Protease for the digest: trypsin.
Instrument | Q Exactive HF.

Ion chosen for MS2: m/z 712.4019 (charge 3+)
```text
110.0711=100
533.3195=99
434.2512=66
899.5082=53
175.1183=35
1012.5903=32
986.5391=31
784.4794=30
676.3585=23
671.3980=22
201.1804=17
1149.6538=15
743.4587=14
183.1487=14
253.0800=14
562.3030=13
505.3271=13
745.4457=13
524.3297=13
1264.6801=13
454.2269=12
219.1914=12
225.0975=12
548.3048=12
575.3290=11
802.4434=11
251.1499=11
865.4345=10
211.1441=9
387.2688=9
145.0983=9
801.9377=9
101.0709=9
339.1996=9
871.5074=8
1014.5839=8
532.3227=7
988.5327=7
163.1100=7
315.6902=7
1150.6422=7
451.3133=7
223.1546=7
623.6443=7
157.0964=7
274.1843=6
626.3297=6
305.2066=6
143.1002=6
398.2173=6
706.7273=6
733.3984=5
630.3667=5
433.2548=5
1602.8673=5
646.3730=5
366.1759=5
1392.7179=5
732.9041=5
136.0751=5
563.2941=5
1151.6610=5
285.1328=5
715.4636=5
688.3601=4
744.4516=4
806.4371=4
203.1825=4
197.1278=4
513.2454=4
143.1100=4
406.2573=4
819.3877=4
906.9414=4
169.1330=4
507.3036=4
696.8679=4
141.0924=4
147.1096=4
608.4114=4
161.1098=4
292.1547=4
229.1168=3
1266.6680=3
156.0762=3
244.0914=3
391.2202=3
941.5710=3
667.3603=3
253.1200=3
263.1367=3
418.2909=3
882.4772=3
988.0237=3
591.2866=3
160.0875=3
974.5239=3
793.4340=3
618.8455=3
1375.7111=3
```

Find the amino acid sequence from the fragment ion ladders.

From precursor m/z 712.4019 and charge 3+, the neutral mass comes to 2134.184 Da.

y series | from C-terminus | start H2O + H+ (19.018):
y1 175.1183: +156.1005 = R
y2 274.1843: +99.0660 = V
y3 387.2688: +113.0845 = L/I
y4 524.3297: +137.0609 = H
y5 671.3980: +147.0683 = F
y6 784.4794: +113.0814 = L/I
y7 899.5082: +115.0288 = D
y8 1012.5903: +113.0821 = L/I
y9 1149.6538: +137.0635 = H
y10 1264.6801: +115.0263 = D
y ion 1602.8673: +338.1872 = a gap of unknown composition
Delta mass, final y ion to intact peptide (MH+): 532.32 = a mass that would fit D + L/I, or E + V, after taking off the terminal +304.21

Reading from the N-terminal end, the b series starts at a proton (1.007):
b1 434.2512: +433.2439 = E with the terminal +304.21
b2 533.3195: +99.0683 = V
b3 630.3667: +97.0472 = P
b4 743.4587: +113.0920 = L/I
b5 871.5074: +128.0487 = Q
b6 986.5391: +115.0317 = D

Answer: the peptide is [iTRAQ8plex]-EVPIQDHLDIFHLVR, with calculated mass 2134.184 Da. The steps do not tell L from I, so the letters chosen there are not shown by the ladders.

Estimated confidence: 0.99
Peaks accounted for:
- y1 +R, 175.1183
- y2 +V, 274.1843
- y3 +L, 387.2688
- y4 +H, 524.3297
- y5 +F, 671.3980
- y6 +I, 784.4794
- y7 +D, 899.5082
- y8 +L, 1012.5903
- y9 +H, 1149.6538
- y9^2, 575.3290
- y10 +D, 1264.6801
- y11 +Q, 1392.7179
- y11^2, 696.8679
- y13 +PI, 1602.8673
- y13^2, 801.9377
- b1 +[iTRAQ8plex]-E, 434.2512
- b2 +V, 533.3195
- b3 +P, 630.3667
- b4 +I, 743.4587
- b5 +Q, 871.5074
- b6 +D, 986.5391
- b7^2 +H, 562.3030
- b8^2 +L, 618.8455
- b9^2 +D, 676.3585
- b10^2 +I, 732.9041
- b11^2 +F, 806.4371
- y4-NH3, 507.3036
- y7-NH3, 882.4772
- y11-NH3, 1375.7111
- y11-NH3^2, 688.3601
- y13-NH3^2, 793.4340
- b9-H2O^2, 667.3603
- a1, 406.2573
- a2, 505.3271
- a4, 715.4636
- precursor-NH3^3, 706.7273
- int(VP-CO), 169.1330
- int(PI-CO), 183.1487
- int(VP), 197.1278
- int(PI), 211.1441
- int(HL-CO), 223.1546
- int(LD), 229.1168
- int(QD), 244.0914
- int(HL), 251.1499
- int(FH), 285.1328
- int(PIQ), 339.1996
- int(DHL), 366.1759
- int(IFH), 398.2173
- int(PIQD), 454.2269
- int(DIFH), 513.2454
- int(PIQDH), 591.2866
- Q immonium, 101.0709
- H immonium, 110.0711
- y13^2 isotope, 802.4434